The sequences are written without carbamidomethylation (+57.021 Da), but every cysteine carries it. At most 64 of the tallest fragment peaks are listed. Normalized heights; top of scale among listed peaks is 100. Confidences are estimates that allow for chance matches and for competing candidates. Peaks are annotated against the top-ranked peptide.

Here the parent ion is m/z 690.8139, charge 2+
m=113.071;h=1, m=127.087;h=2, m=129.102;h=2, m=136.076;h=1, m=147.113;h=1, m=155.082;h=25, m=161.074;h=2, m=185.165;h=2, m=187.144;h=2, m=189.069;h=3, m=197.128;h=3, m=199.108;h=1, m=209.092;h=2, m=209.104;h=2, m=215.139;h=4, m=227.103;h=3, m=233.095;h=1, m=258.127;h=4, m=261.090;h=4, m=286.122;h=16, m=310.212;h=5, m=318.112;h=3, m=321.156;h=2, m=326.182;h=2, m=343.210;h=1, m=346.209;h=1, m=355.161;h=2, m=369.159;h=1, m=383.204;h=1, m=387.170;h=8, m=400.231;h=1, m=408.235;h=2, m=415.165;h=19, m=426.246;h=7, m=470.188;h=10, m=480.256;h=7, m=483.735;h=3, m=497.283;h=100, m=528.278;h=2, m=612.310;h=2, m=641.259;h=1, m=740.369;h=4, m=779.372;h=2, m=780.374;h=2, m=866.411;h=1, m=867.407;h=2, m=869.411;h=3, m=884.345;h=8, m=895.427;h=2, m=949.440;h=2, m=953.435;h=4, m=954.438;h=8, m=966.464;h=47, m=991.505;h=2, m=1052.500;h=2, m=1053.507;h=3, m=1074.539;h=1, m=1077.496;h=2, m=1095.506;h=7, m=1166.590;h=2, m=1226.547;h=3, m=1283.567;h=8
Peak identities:
127.087,a2
155.082,b2
161.074,GM-CO internal
189.069,GM internal
199.108,EP-CO internal
209.092,EP-H2O internal
227.103,EP internal
233.095,ME-CO internal
258.127,a3
261.090,ME internal
286.122,b3
318.112,GME internal
326.182,y3-NH3
343.210,y3
355.161,PEQ internal
383.204,y4-NH3
387.170,a4
400.231,y4
408.235,PGPR internal
415.165,b4
470.188,PEQD internal
480.256,y5-NH3
483.735,y9²⁺
497.283,y5
612.310,y6
641.259,b6
740.369,y7
869.411,y8
884.345,b8
949.440,y9-NH3
966.464,y9
1077.496,y10-H2O
1095.506,y10
1226.547,y11
1283.567,y12
Plausible peptides:
* PGMEPEQDPGPRA	0.99
Calculated monoisotopic mass: 1379.6140 Da | Precursor error: -0.5 ppm | Share of listed intensity explained: 82% | Bond coverage: 10 of 12 | From protein: Biogenesis of lysosome-related organelles complex 1 subunit 3 (Bloc1s3, Q5U5M8) | Protein's organism: Mus musculus | Order not fixed by the main ion series: P11-A13

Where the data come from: Sample origin: Mus musculus. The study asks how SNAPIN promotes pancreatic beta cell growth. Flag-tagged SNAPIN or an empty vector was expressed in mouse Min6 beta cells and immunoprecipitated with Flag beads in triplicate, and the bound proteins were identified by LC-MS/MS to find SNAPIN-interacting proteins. Conditions of this sample: strain: Min6; material: pancreatic beta cell line cells; treatment: anti-Flag pull-down; extract: Flag immunoprecipitation eluate. The sample was digested using trypsin. Recorded with HCD fragmentation (instrument: Orbitrap Fusion Lumos).